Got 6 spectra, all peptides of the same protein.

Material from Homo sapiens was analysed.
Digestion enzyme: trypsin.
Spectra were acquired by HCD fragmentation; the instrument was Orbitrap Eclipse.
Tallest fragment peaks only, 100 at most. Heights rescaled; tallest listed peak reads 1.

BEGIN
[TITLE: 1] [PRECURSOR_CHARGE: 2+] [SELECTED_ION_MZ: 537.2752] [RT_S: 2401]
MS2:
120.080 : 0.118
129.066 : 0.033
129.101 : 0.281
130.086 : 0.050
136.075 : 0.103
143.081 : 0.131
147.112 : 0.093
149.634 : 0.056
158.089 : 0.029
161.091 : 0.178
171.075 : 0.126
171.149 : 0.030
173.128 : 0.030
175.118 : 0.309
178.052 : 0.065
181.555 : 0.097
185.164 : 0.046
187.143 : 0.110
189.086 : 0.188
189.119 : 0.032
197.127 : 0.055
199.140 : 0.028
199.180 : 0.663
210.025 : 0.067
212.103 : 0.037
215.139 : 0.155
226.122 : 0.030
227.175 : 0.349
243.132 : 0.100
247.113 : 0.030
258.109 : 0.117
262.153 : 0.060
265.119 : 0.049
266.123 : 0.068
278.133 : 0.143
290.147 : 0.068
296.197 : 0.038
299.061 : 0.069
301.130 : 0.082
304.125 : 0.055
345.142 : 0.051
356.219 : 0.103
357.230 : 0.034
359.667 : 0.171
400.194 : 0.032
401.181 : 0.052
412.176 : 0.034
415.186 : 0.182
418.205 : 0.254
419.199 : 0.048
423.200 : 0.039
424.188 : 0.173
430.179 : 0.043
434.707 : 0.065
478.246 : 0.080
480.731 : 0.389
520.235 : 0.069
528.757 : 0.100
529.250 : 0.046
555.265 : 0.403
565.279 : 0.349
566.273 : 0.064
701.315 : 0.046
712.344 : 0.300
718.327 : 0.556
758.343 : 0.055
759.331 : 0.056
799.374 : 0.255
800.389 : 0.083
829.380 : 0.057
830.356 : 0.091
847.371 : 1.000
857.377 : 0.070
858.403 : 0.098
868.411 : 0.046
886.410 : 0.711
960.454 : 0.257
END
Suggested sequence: ILEYHQDR [0.99]
Explained peaks:
136.075  Imm-Y
175.118  y(1)
199.180  a(2)
215.139  LE-28 internal
227.175  b(2)
243.132  LE internal
266.123  HQ internal
278.133  y(4)^2+
290.147  y(2)
301.130  YH internal
356.219  b(3)
359.667  y(5)^2+
400.194  y(3)-18
401.181  y(3)-17
415.186  y(6)-18^2+
418.205  y(3)
424.188  y(6)^2+
480.731  y(7)^2+
528.757  prec-17^2+
555.265  y(4)
718.327  y(5)
847.371  y(6)
960.454  y(7)

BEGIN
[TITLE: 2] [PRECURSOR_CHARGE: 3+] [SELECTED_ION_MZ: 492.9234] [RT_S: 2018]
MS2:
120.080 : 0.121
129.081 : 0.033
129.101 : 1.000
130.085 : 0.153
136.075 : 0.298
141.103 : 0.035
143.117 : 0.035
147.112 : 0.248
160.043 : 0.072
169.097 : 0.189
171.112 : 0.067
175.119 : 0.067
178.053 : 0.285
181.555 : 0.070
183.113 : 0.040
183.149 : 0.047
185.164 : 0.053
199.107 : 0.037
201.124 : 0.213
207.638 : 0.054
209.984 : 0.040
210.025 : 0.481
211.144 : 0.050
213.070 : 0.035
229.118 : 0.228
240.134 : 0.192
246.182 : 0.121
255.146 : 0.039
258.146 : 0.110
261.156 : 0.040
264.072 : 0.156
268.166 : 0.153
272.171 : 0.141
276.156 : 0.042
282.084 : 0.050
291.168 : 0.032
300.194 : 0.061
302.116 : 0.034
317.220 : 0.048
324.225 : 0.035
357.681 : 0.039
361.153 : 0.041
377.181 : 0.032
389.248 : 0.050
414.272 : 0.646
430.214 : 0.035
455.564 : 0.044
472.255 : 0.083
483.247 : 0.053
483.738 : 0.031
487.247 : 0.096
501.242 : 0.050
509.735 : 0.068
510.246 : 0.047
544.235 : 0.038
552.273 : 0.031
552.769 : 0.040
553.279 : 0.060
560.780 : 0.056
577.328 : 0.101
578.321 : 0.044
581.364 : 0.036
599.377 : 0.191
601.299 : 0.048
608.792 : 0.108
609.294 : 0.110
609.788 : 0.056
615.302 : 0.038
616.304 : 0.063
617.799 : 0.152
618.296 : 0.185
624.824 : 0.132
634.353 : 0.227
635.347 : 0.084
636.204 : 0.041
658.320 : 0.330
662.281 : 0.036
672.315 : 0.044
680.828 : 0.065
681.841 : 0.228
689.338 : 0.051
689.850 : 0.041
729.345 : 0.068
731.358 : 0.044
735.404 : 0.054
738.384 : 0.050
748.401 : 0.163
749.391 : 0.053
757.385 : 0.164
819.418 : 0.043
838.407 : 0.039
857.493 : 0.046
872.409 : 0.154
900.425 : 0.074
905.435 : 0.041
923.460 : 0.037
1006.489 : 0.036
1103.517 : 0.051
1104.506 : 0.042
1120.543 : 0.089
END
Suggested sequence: VEKPTCANGYPAVK [0.99]
Explained peaks:
129.101  y(1)-18
130.085  y(1)-17
136.075  Imm-Y
147.112  y(1)
201.124  a(2)
207.638  y(4)^2+
229.118  b(2)
246.182  y(2)
268.166  PAV internal
300.194  y(3)-17
302.116  PTC internal
317.220  y(3)
414.272  y(4)
430.214  KPTC internal
487.247  prec-17^3+
552.273  y(11)-17^2+
552.769  y(11)-17^2+ iso1
560.780  y(11)^2+
577.328  y(5)
616.304  b(12)^2+
624.824  y(12)^2+
634.353  y(6)
658.320  b(6)
680.828  y(13)-17^2+
689.338  y(13)^2+
731.358  y(7)-17
748.401  y(7)
900.425  b(9)
905.435  y(9)-17
1103.517  y(11)-17
1120.543  y(11)

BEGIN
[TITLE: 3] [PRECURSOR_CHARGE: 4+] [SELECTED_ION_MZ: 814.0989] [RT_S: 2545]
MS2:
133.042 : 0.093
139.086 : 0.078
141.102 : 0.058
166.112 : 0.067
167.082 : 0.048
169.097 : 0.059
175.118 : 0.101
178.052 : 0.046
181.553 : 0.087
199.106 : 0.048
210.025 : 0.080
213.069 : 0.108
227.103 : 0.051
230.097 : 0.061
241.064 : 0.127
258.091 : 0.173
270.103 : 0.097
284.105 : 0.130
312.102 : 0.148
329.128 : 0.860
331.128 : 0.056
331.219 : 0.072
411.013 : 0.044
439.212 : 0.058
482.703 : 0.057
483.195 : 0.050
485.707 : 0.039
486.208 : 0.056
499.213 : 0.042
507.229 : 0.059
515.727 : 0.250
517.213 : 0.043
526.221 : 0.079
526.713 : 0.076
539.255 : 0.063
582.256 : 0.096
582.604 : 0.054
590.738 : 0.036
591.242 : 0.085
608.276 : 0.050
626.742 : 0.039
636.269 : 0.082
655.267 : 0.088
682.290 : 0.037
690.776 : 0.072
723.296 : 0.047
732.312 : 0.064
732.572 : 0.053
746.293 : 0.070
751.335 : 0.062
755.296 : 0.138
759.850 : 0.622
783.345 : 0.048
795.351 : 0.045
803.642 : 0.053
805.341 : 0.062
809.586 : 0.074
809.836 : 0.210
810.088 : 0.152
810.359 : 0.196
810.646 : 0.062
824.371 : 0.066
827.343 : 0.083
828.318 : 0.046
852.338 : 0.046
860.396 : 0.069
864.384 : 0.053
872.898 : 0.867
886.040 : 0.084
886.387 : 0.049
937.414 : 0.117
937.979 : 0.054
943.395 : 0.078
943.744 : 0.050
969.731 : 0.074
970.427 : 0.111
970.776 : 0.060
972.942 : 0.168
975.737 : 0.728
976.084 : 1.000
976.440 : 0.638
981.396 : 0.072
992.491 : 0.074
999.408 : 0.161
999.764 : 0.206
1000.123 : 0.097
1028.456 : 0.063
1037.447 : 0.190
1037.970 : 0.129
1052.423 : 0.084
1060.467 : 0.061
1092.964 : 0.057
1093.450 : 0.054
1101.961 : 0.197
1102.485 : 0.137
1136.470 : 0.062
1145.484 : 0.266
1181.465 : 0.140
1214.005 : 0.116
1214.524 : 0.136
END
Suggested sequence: C(+57.02)PAPGDTQHSEEAEPEPSQEAESGSWERGV [0.99]
Explained peaks:
133.042  a(1)
141.102  PA-28 internal
169.097  PA internal
199.106  EP-28 internal
227.103  EP internal
230.097  a(2)
258.091  b(2)
329.128  b(3)
439.212  y(8)^2+
482.703  b(9)^2+
483.195  b(5)
499.213  PGDTQ internal
517.213  b(10)-18^2+
526.221  b(10)^2+
539.255  y(10)^2+
590.738  b(11)^2+
655.267  b(12)^2+
690.776  b(13)^2+
746.293  b(14)-18^2+
751.335  y(14)-17^2+
755.296  b(14)^2+
759.850  y(14)^2+
809.586  prec-18^4+
809.836  prec-17^4+
810.088  prec-17^4+ iso1
824.371  y(15)^2+
827.343  b(8)
860.396  y(8)-17
864.384  y(16)-17^2+
872.898  y(16)^2+
886.040  y(24)^3+
937.414  y(17)^2+
943.395  y(26)^3+
972.942  y(18)^2+
975.737  y(27)^3+
1028.456  y(19)-18^2+
1037.447  y(19)^2+
1060.467  y(10)-17
1092.964  y(20)-18^2+
1093.450  y(20)-17^2+
1101.961  y(20)^2+
1136.470  y(21)-18^2+
1145.484  y(21)^2+
1214.005  y(22)^2+

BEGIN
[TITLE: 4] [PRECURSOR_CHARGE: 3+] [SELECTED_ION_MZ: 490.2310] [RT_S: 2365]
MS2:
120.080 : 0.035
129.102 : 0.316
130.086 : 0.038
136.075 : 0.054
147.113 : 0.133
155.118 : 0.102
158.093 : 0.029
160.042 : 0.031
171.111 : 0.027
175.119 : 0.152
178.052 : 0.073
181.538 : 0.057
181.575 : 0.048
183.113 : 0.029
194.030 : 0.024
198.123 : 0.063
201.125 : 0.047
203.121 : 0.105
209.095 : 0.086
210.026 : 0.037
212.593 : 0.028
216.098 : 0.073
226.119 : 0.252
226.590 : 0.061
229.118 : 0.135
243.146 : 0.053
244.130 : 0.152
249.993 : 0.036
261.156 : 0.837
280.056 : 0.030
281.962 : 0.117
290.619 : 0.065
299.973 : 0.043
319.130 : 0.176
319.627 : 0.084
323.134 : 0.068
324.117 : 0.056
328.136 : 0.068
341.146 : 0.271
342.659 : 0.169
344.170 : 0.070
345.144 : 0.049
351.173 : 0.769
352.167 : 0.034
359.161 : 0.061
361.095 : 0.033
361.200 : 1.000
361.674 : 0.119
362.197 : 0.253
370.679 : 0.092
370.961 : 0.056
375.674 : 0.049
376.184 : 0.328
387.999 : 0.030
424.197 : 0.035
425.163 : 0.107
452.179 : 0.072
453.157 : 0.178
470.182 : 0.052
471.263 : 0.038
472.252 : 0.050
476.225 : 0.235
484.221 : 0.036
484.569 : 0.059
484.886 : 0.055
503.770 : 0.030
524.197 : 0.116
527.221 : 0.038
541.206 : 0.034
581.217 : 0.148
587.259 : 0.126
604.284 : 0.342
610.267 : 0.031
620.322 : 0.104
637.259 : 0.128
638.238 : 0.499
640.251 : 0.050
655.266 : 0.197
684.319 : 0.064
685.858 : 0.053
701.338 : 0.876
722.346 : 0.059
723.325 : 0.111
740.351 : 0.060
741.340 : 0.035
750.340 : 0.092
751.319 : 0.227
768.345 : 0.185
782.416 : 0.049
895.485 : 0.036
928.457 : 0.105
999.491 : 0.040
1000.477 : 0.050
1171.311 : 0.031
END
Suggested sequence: QCTHAGGLPQDWR [0.99]
Explained peaks:
158.093  y(1)-17
171.111  GL internal
175.119  y(1)
198.123  PQ-28 internal
226.119  PQ internal
226.590  b(4)-18^2+
290.619  b(6)-18^2+
319.130  b(7)-18^2+
319.627  b(7)-17^2+
328.136  b(7)^2+
341.146  PQD internal
342.659  y(5)-17^2+
344.170  y(2)-17
351.173  y(5)^2+
361.200  y(2)
375.674  b(8)-18^2+
424.197  b(9)-18^2+
452.179  b(4)-18
453.157  b(4)-17
470.182  b(4)
476.225  y(3)
484.221  prec-18^3+
524.197  b(5)-17
527.221  PQDW internal
581.217  b(6)-17
587.259  y(4)-17
604.284  y(4)
637.259  b(7)-18
638.238  b(7)-17
655.266  b(7)
684.319  y(5)-17
701.338  y(5)
740.351  a(8)
750.340  b(8)-18
751.319  b(8)-17
768.345  b(8)
928.457  y(8)
999.491  y(9)

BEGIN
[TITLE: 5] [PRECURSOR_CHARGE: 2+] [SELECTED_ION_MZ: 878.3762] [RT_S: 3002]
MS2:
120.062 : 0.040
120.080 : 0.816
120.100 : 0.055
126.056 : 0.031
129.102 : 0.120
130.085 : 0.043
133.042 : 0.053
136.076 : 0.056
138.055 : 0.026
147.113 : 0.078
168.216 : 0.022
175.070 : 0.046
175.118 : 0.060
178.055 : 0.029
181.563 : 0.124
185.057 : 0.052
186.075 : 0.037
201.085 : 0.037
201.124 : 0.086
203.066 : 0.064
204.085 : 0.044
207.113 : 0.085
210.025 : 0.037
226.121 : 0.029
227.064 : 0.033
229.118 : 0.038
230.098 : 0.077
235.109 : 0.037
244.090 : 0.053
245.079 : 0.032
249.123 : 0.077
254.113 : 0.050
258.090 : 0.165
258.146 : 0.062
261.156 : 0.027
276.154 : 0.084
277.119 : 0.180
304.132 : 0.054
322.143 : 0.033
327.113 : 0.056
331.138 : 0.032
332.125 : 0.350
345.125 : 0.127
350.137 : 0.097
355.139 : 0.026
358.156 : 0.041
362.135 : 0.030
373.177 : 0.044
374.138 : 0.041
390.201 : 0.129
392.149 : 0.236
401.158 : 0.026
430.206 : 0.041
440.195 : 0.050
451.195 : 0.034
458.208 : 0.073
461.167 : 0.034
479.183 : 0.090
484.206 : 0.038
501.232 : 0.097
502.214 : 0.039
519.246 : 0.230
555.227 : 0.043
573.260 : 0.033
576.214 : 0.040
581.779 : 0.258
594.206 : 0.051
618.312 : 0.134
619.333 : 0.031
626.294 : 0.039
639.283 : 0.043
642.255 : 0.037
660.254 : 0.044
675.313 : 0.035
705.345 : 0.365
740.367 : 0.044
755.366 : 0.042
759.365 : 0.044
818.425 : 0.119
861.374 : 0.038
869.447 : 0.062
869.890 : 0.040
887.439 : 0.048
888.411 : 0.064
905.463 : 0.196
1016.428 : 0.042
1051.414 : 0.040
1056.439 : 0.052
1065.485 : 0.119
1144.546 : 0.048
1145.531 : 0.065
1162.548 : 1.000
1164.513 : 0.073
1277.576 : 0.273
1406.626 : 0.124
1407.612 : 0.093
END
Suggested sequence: N(+0.98)SFEDPC(+57.02)SLSVENEK [0.99]
Explained peaks:
120.080  Imm-F
129.102  y(1)-18
130.085  y(1)-17
133.042  Imm-C(cam)
147.113  y(1)
175.070  a(2)
185.057  b(2)-18
201.124  SL internal
203.066  b(2)
207.113  SF-28 internal
229.118  VE internal
230.098  PC(+57.02)-28 internal
235.109  SF internal
245.079  ED internal
249.123  FE-28 internal
258.090  PC(+57.02) internal
258.146  y(2)-18
276.154  y(2)
277.119  FE internal
322.143  a(3)
327.113  PC(+57.02)S-18 internal
332.125  b(3)-18
345.125  PC(+57.02)S internal
350.137  b(3)
373.177  y(3)-17
374.138  FED-18 internal
390.201  y(3)
392.149  FED internal
458.208  PC(+57.02)SL internal
461.167  b(4)-18
479.183  b(4)
501.232  y(4)-18
502.214  y(4)-17
519.246  y(4)
573.260  y(10)-17^2+
581.779  y(10)^2+
594.206  b(5)
618.312  y(5)
639.283  y(11)^2+
705.345  y(6)
818.425  y(7)
887.439  y(8)-18
905.463  y(8)
1051.414  b(9)
1065.485  y(9)
1144.546  y(10)-18
1145.531  y(10)-17
1162.548  y(10)
1277.576  y(11)
1406.626  y(12)

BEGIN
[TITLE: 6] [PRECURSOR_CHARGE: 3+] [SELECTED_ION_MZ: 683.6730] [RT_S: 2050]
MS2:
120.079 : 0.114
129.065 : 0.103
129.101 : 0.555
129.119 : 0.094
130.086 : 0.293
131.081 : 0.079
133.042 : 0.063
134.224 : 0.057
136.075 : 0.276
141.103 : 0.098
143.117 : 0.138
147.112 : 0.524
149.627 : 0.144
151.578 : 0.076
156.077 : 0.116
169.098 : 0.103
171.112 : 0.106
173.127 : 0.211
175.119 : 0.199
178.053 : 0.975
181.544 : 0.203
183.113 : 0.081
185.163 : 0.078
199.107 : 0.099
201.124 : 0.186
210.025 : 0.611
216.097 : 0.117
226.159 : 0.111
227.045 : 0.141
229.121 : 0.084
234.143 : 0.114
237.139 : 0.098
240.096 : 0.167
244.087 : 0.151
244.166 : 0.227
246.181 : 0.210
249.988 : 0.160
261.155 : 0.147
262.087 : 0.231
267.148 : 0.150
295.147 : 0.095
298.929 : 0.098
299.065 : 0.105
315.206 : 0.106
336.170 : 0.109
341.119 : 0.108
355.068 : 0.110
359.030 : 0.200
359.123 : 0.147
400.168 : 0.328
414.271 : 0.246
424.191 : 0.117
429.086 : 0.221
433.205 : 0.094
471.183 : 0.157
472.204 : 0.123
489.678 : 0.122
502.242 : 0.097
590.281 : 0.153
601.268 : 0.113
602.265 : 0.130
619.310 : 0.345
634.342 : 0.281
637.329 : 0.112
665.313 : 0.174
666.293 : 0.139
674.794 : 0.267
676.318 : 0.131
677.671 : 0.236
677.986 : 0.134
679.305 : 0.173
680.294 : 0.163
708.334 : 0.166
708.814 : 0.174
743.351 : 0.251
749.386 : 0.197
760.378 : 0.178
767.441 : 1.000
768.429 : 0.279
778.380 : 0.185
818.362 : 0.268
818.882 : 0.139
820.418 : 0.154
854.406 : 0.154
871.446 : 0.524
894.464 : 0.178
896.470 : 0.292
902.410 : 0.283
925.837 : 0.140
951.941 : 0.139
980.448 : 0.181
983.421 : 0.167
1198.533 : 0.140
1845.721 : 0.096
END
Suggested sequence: TC(+57.02)PRVEKPTC(+57.02)AN(+0.98)GYPAVK [0.98]
Explained peaks:
129.101  y(1)-18
130.086  y(1)-17
133.042  Imm-C(cam)
136.075  Imm-Y
147.112  y(1)
246.181  y(2)
262.087  b(2)
414.271  y(4)
677.671  prec-18^3+
677.986  prec-17^3+
708.334  b(12)^2+
743.351  b(6)
749.386  y(7)
818.362  b(14)^2+
820.418  y(8)
854.406  b(7)-17
871.446  b(7)
894.464  y(16)^2+
902.410  b(16)^2+
951.941  b(17)^2+
980.448  y(9)

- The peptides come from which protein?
  Mucin-5AC (MUC5AC, P98088).